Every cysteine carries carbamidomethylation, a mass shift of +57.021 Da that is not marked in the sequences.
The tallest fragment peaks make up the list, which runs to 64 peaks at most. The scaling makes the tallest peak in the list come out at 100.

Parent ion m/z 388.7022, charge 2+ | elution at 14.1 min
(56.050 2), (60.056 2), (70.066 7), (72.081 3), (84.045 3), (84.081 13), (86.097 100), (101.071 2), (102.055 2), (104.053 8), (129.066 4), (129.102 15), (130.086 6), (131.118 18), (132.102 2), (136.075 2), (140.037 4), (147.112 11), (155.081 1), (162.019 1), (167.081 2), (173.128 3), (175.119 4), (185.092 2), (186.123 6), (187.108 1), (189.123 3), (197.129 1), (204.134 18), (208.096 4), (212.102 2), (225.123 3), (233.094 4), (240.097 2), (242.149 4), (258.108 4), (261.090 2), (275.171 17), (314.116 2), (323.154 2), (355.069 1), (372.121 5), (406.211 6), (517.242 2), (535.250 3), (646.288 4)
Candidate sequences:
1) LQEMAGK, probability 99%
Mods: none
Chemical formula: C32H57N9O11S
Bonds covered: 5 of 6
From protein: Envoplakin (EVPL, Q92817)
Organism: Homo sapiens
Stretches of unproven order: L1-Q2
Ions assigned:
147.112  y1+
204.134  y2+
275.171  y3+
406.211  y4+
535.250  y5+
242.149  b2+
129.102  y1-H2O+
130.086  y1-NH3+
186.123  y2-H2O+
187.108  y2-NH3+
517.242  y5-H2O+
646.288  y6-NH3+
323.154  y6-H2O++
225.123  b2-NH3+
129.066  int(AG)
233.094  int(EM-CO)
240.097  int(QE-H2O)
258.108  int(QE)
261.090  int(EM)
84.045  immonium E-H2O
84.081  immonium K-NH3
86.097  immonium L/I
101.071  immonium Q
102.055  immonium E
104.053  immonium M

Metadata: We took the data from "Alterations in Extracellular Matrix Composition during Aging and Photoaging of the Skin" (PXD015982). The sample originates from Homo sapiens. Sample conditions: material: skin, inner arm (sun-protected). The protease here was trypsin. Acquisition instrument: LTQ Orbitrap Velos.